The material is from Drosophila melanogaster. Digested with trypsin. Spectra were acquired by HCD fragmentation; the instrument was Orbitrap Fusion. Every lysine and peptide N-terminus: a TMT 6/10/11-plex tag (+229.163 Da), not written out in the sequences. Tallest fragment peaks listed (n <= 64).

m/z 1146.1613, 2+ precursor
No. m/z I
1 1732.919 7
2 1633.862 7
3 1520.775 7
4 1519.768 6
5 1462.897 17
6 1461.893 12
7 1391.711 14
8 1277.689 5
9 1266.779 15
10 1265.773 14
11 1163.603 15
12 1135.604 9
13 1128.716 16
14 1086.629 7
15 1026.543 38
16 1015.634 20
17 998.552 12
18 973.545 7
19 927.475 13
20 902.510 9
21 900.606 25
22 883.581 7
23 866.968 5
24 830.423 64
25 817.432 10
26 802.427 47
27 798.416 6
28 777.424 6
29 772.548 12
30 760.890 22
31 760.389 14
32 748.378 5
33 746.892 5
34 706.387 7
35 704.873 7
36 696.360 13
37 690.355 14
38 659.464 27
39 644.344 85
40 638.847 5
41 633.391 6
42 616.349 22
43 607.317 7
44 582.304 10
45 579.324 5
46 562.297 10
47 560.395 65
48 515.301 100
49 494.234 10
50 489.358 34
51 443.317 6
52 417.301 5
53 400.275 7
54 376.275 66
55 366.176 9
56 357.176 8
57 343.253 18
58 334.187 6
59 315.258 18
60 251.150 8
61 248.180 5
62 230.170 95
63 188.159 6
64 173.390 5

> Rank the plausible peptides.
1. IGDEWPVHLDQLVALK (99%)

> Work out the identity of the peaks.
* 230.170 = whole tag
* 251.150 = HL internal
* 315.258 = a(1)
* 334.187 = PVH internal
* 343.253 = b(1)
* 357.176 = LDQ internal
* 366.176 = HLD internal
* 376.275 = y(1)
* 400.275 = b(2)
* 489.358 = y(2)
* 494.234 = HLDQ internal
* 515.301 = b(3)
* 560.395 = y(3)
* 562.297 = PVHLD internal
* 582.304 = b(8)^2+
* 616.349 = a(4)
* 633.391 = y(9)^2+
* 638.847 = b(9)^2+
* 644.344 = b(4)
* 659.464 = y(4)
* 690.355 = PVHLDQ internal
* 696.360 = b(10)^2+
* 760.389 = b(11)^2+
* 760.890 = b(11)^2+ iso1
* 772.548 = y(5)
* 802.427 = a(5)
* 830.423 = b(5)
* 883.581 = y(6)-NH3
* 900.606 = y(6)
* 927.475 = b(6)
* 998.552 = a(7)
* 1015.634 = y(7)
* 1026.543 = b(7)
* 1128.716 = y(8)
* 1135.604 = a(8)
* 1163.603 = b(8)
* 1265.773 = y(9)
* 1266.779 = y(9) iso1
* 1391.711 = b(10)
* 1461.893 = y(11)
* 1462.897 = y(11) iso1
* 1519.768 = b(11)
* 1520.775 = b(11) iso1

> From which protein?
Glycogen phosphorylase (Glyp, Q9XTL9), residues 508 to 523.

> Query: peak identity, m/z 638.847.
Peak at m/z 638.847, assigned b(9)^2+: the first 9 residues (IGDEWPVHL), charge 2+.